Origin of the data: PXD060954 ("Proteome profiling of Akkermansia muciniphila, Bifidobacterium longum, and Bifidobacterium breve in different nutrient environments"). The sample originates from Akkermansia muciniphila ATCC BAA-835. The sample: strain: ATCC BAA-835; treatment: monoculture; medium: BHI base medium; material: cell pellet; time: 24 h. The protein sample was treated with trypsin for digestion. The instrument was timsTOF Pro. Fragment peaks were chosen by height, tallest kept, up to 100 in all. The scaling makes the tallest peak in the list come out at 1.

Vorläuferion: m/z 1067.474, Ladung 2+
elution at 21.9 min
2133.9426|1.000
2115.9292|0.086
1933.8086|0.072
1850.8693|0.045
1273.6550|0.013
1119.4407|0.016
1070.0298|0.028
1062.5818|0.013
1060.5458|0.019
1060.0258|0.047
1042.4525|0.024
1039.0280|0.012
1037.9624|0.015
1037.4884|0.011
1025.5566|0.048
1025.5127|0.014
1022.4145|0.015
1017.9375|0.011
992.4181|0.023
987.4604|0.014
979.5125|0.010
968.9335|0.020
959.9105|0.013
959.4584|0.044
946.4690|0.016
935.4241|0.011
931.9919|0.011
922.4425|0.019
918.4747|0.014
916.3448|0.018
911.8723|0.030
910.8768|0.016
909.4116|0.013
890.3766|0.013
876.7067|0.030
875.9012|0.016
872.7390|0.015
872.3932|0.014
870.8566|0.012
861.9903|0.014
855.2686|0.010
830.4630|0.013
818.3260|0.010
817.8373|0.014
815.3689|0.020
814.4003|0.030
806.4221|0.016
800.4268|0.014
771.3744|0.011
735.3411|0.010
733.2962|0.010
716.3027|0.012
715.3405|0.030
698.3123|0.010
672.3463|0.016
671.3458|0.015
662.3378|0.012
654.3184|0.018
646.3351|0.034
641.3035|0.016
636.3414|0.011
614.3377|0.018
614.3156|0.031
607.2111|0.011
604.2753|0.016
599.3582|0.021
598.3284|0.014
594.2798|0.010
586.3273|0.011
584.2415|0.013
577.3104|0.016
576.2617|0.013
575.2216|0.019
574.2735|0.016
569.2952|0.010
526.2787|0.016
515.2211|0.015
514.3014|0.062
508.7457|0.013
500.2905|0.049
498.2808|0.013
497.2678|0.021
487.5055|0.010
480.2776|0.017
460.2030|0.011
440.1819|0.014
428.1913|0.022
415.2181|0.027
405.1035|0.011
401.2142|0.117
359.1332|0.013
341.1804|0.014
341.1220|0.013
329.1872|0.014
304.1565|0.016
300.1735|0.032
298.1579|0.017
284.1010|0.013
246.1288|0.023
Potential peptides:
1. TVLWNGPM(ox)GVFEM(ox)DC(cam)FAK [90%]
Formula: C95H140N22O28S3; Calculated monoisotopic mass: 2132.9370 Da; Bonds covered: 6 of 17; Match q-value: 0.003; Protein's organism: Akkermansia muciniphila; Precursor neutral mass: 2132.933 Da; Order not shown by the fragments: T1-V2, P7-F11, E12-K18
Peak identities:
* 500.29 = b4
* 614.34 = b5
* 654.32 = b6-NH3
* 671.35 = b6
* 817.84 = y14++
* 910.88 = y15++
* 916.34 = y7
* 1933.81 = y16
* 2133.94 = precursor